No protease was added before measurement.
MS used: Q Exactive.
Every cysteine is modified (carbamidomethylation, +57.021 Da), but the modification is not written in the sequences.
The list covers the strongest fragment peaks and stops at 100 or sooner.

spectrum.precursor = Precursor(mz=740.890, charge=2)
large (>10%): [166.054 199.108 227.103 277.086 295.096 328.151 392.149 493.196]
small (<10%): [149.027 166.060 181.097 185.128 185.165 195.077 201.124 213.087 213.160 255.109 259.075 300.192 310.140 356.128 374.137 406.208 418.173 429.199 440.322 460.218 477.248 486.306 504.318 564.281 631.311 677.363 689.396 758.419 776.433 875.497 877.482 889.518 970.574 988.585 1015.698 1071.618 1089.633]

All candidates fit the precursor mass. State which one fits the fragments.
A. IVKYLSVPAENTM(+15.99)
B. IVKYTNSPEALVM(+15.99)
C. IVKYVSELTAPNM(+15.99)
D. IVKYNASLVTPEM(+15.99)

D - IVKYNASLVTPEM(+15.99).

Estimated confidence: 0.99
Ions assigned:
166.054: y1
295.096: y2
392.149: y3
493.196: y4
213.160: b2
504.318: b4
689.396: b6
776.433: b7
889.518: b8
988.585: b9
1089.633: b10
277.086: y2-H2O
328.151: y3-CH4SO
374.137: y3-H2O
429.199: y4-CH4SO
486.306: b4-H2O
758.419: b7-H2O
970.574: b9-H2O
1071.618: b10-H2O
185.165: a2
181.097: int(TP-H2O)
199.108: int(TP)
201.124: int(SL)
227.103: int(PE)
300.192: int(SLV)
406.208: int(KYN)
477.248: int(KYNA)